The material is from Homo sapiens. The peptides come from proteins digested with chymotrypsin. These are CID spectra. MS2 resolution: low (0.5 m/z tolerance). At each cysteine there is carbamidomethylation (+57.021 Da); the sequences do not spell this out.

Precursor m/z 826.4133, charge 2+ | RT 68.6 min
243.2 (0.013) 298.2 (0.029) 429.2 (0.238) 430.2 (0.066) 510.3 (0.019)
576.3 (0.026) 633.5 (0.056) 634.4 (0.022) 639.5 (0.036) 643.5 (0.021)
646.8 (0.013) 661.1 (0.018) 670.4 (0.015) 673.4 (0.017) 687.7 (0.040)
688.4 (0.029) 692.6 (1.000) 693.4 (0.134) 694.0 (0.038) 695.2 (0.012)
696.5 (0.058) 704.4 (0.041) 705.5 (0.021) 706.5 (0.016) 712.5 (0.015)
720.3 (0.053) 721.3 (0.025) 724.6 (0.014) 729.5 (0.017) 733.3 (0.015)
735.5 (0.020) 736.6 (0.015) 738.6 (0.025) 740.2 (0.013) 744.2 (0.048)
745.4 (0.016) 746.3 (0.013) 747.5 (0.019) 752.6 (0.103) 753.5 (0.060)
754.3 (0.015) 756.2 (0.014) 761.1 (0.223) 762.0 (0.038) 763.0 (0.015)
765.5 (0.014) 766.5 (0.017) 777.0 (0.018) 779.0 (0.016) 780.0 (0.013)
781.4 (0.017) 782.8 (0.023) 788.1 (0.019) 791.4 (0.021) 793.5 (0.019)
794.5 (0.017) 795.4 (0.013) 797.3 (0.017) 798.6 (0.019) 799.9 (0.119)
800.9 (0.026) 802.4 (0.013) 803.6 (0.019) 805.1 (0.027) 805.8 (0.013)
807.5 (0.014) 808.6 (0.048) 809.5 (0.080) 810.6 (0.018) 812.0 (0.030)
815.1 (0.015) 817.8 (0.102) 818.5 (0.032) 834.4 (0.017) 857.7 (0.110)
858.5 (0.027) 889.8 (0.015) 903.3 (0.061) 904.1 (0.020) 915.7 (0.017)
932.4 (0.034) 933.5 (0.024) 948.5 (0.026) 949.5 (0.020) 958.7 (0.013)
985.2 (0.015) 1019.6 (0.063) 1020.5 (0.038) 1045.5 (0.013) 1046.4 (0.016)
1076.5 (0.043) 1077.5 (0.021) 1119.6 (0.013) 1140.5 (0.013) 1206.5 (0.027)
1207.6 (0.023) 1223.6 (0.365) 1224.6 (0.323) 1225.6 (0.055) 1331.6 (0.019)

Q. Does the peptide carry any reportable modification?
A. The answer is no.

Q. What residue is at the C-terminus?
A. Leucine or isoleucine, written L/I.

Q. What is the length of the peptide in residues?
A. Its length is 15 residues.

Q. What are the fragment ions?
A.
429.2	y4
576.3	y5 +F
704.4	y7 +AG
932.4	y9 +NN
720.3	b6
948.5	b8 +NN
1019.6	b9 +A
1076.5	b10 +G
1223.6	b11 +F
1206.5	b11-NH3
761.1	b14^2 or y14-H2O^2
817.8	precursor-H2O^2
430.2	y4+i
705.5	y7+i
721.3	b6+i
933.5	y9+i
1020.5	b9+i
1077.5	b10+i
1207.6	b11-NH3+i
1224.6	b11+i

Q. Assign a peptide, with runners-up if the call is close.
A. LHNNQINNAGFPAEL
Match probability: 0.99

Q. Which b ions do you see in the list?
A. b6, b8, b9, b10 and b11.

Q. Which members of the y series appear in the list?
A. y4, y5, y7 and y9.